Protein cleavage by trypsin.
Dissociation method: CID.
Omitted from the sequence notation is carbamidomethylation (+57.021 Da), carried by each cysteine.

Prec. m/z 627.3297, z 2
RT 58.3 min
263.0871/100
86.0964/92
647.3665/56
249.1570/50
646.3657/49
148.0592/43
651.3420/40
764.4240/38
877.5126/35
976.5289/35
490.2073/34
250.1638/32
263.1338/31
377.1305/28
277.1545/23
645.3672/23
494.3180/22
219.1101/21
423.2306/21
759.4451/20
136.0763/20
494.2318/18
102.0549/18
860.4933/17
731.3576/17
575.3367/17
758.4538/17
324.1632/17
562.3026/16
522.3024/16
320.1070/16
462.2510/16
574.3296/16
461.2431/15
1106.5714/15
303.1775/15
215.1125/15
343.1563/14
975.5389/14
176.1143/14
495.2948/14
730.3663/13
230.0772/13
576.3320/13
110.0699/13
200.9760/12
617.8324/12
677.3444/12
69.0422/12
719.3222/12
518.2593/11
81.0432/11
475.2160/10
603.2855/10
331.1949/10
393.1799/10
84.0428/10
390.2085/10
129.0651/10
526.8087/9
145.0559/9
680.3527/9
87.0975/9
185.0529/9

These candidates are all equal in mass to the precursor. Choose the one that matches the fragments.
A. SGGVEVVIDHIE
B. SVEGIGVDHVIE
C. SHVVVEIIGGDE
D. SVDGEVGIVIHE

Answer: C

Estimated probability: 90%
Ions assigned:
84.04  E-H2O immonium
86.10  L/I immonium
102.05  E immonium
110.07  H immonium
148.06  y1+
230.08  int(GGD)
263.09  y2+
320.11  y3+
324.16  b3+
343.16  int(IGGD)
377.13  y4+
423.23  b4+
490.21  y5+
522.30  b5+
603.29  y6+
651.34  b6+
764.42  b7+
877.51  b8+
1106.57  b11+
Probable second peptide in the scan: LYDTIALASAGR, charge 2, m/z 625.84; its peaks: b2+ 277.15, y3+ 303.18, y4+ 390.21, y5+ 461.24, y6+ 574.33, y7+ 645.37, b6+ 677.34